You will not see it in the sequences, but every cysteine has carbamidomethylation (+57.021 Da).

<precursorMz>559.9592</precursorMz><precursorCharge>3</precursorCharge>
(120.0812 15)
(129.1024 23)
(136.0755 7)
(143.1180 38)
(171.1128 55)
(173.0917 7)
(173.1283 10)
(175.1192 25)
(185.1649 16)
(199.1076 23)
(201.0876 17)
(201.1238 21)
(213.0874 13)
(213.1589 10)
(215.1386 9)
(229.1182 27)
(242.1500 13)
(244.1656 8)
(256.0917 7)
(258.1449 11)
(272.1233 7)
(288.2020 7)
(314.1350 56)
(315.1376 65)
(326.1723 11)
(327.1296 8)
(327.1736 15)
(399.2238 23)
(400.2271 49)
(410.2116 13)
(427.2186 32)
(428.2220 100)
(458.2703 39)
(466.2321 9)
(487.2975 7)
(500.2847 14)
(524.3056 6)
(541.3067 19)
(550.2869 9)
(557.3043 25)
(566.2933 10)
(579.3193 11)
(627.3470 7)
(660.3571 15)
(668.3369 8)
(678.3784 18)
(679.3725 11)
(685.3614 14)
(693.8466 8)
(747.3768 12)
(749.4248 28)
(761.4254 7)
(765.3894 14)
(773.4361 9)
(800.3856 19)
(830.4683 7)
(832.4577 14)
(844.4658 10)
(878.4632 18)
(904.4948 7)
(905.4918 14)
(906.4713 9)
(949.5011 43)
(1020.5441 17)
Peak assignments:
y1: 175.1192
y4: 500.2847
y5: 557.3043
y6-NH3: 668.3369
y6: 685.3614
b7-H2O: 747.3768
b7: 765.3894
y7: 800.3856
b8: 878.4632
Assignment: IHGLEQSLDQGPLDR (90%)
Modifications: none
Calculated mass: 1676.8482 Da
Precursor error: +4.5 ppm
Matched intensity: 13%
Cleavages seen: 6 of 14
Precursor neutral mass: 1676.856 Da
Probably co-isolated: VAAEAVLSMTK, charge 2, m/z 560.31; its peaks: b2 171.1128, b3 242.1500, y4 466.2321, y5 579.3193, y7 749.4248, y9 949.5011, y10 1020.5441

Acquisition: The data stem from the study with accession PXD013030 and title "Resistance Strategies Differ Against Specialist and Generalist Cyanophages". Conditions of this sample: organism: Synechococcus; treatment: cyanophage infection. Protease: trypsin. Fragment spectra were generated by HCD and measured on Q Exactive.